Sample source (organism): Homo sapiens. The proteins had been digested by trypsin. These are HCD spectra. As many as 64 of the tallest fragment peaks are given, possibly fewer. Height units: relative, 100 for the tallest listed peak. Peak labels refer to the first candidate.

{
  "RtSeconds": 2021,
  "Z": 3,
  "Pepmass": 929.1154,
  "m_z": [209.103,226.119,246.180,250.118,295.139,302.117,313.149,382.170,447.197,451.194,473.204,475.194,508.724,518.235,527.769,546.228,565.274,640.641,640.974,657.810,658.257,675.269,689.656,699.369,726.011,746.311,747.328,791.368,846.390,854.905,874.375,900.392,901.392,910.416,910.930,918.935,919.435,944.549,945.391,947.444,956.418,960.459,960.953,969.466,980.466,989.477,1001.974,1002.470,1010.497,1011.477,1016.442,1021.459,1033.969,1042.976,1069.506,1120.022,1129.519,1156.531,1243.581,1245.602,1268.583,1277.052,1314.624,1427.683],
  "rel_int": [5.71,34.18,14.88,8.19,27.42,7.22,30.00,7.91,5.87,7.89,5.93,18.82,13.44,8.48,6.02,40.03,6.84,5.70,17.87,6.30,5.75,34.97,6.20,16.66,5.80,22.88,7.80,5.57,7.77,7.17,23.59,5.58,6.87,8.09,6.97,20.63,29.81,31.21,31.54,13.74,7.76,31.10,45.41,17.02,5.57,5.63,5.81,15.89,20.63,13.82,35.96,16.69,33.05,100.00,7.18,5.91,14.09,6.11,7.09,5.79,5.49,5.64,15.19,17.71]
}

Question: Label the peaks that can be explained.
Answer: 475.194 (b4); 546.228 (b5 +A); 675.269 (b6 +E); 746.311 (b7 +A); 874.375 (b8 +Q); 945.391 (b9 +A); 473.204 (b9^2); 1016.442 (b10 +A); 508.724 (b10^2); 1129.519 (b11 +I); 565.274 (b11^2); 1243.581 (b12 +N); 1314.624 (b13 +A); 657.810 (b13^2); 1427.683 (b14 +L); 854.905 (b17^2 +HGS); 918.935 (b18^2 +Q); 969.466 (b19^2 +T); 699.369 (y8-H2O); 846.390 (b17-NH3^2); 910.416 (b18-NH3^2); 960.459 (b19-H2O^2); 960.953 (b19-NH3^2); 447.197 (a4); 518.235 (a5); 209.103 (internal HA); 226.119 (internal PGA); 313.149 (internal PGAS); 919.435 (b18^2 13C)

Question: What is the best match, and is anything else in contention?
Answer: YSSHAEAQAAINALHGSQTMPGASSSLV
Reliability: 99%